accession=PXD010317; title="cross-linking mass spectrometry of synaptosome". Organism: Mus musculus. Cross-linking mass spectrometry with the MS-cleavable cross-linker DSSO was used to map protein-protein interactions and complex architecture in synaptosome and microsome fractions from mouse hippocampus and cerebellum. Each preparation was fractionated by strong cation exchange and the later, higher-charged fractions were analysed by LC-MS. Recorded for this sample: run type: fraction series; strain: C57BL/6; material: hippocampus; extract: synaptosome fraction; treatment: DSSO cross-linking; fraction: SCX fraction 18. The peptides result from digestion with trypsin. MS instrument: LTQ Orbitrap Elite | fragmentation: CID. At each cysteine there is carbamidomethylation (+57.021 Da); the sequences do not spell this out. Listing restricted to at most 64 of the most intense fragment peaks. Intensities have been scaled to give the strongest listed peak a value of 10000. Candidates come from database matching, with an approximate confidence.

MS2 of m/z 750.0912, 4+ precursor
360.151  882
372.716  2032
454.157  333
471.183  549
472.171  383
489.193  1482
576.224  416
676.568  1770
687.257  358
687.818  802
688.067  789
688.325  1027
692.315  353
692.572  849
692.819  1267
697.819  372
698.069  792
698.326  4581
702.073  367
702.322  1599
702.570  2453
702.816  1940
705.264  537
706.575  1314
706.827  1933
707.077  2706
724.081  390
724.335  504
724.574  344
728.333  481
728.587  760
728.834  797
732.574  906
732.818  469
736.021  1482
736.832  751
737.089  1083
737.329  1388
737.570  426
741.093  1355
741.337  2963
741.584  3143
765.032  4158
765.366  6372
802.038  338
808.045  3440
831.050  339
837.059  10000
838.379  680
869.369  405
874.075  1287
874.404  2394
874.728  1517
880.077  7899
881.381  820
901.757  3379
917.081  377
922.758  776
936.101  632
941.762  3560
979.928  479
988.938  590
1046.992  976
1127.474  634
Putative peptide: SSGQESESIPEYTAEEEREDNRLWR
Probability: 90%
Alternatives: n/a
Modified residues: none; Elemental formula: C124H189N37O50; Precursor error: -0.9 ppm; Cleavages seen: 10 of 24; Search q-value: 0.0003; Source protein: Protein prune homolog 2 (Prune2, Q52KR3); Protein positions: 2843-2867; Organism: Mus musculus; Precursor neutral mass: 2996.336 Da
Ion assignments: 372.716 (y5(2+)) | 1046.992 (y16(2+)) | 698.326 (y16(3+)) | 736.021 (y17(3+) +I) | 765.032 (y18(3+) +S) | 808.045 (y19(3+) +E) | 837.059 (y20(3+) +S) | 880.077 (y21(3+) +E) | 922.758 (y22(3+) +Q) | 692.315 (y22(4+)) | 706.575 (y23(4+) +G) | 728.333 (y24(4+) +S) | 360.151 (b4) | 489.193 (b5 +E) | 576.224 (b6 +S) | 705.264 (b7 +E) | 1127.474 (b20(2+)) | 471.183 (b5-H2O) | 472.171 (b5-NH3) | 687.257 (b7-H2O) | 692.572 (y22(4+) iso1) | 692.819 (y22(4+) iso2) | 706.827 (y23(4+) iso1) | 707.077 (y23(4+) iso2) | 728.587 (y24(4+) iso1) | 728.834 (y24(4+) iso2) | 765.366 (y18(3+) iso1)